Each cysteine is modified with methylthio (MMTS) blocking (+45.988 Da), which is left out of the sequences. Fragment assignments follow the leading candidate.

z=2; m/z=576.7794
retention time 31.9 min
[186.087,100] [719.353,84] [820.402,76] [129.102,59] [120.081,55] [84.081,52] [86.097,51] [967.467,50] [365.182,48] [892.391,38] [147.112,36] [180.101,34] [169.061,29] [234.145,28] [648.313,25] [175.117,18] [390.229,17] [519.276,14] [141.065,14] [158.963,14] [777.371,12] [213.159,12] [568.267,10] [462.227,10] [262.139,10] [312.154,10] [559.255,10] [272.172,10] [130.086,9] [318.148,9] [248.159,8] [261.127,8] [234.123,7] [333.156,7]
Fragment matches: 147.112 y1 +K | 262.139 y2 +D | 390.229 y3 +K | 519.276 y4 +E | 648.313 y5 +E | 719.353 y6 +A | 820.402 y7 +T | 967.467 y8 +F | 186.087 b2 +AN | 333.156 b3 +F | 129.102 y1-H2O | 130.086 y1-NH3 | 169.061 b2-NH3 | 568.267 prec-NH3^2 | 84.081 immonium K-NH3 | 120.081 immonium F
Candidate: ANFTAEEKDK
Match confidence: 99%
Could also be: n/a
Calculated mass: 1151.5459 Da
Bond coverage: 8 of 9
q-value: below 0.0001
Organism: Saccharomyces cerevisiae
Neutral mass: 1151.544 Da
Stretches of unproven order: A1-N2

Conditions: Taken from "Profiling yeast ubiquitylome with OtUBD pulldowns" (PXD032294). Taxonomy: Saccharomyces cerevisiae. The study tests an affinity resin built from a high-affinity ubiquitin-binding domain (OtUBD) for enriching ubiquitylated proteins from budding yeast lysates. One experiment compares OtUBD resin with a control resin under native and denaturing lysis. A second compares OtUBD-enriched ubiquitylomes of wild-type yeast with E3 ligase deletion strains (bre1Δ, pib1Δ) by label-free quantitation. Experimental condition: material: whole cell lysate, affinity pulldown eluate; medium: YPD; time: mid-exponential phase. The peptides come from proteins digested with trypsin. Which instrument? Q Exactive.